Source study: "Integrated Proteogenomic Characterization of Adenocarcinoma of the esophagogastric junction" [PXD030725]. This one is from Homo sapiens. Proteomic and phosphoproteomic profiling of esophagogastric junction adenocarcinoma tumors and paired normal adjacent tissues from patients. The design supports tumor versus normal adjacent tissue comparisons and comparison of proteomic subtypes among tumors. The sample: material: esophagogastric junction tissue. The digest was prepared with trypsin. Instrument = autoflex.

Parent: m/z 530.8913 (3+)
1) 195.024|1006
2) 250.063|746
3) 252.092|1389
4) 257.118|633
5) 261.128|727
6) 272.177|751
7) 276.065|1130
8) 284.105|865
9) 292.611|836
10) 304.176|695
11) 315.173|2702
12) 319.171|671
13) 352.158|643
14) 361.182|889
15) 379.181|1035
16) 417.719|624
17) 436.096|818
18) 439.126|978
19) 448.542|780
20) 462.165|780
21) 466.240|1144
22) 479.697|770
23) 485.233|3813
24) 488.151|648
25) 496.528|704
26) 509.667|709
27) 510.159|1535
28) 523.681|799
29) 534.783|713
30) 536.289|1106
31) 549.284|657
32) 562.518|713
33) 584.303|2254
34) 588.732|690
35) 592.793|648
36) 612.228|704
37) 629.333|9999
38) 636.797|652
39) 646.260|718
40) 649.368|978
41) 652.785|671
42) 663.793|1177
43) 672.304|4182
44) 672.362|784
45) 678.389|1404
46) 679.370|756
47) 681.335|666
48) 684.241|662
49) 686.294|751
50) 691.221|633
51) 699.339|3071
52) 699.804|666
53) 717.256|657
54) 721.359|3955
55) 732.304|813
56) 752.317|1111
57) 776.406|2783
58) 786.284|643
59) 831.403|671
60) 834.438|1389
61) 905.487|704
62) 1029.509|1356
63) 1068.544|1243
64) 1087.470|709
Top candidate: SC(+57.02)C(+57.02)DYALHVDITH, probability 99%
PTMs: carbamidomethylation on C2 and carbamidomethylation on C3; Chemical formula: C66H99N19O23S2; Bond coverage: 8 of 12; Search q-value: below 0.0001; Source protein: Dihydropyrimidinase-related protein 3 (DPYSL3, Q14195); Observed mass: 1589.652 Da; Cleavage: one end was not made by the enzyme; Stretches of unproven order: C3-D4, D10-H13
Labelled peaks: [(352.158, "internal HVD"), (361.182, "y6²⁺"), (417.719, "y7²⁺"), (436.096, "internal C(+57.02)C(+57.02)D"), (439.126, "internal C(+57.02)DY"), (485.233, "y4"), (534.783, "y9²⁺"), (584.303, "y5"), (672.304, "y11²⁺"), (721.359, "y6"), (752.317, "y12²⁺"), (834.438, "y7"), (905.487, "y8"), (1068.544, "y9")]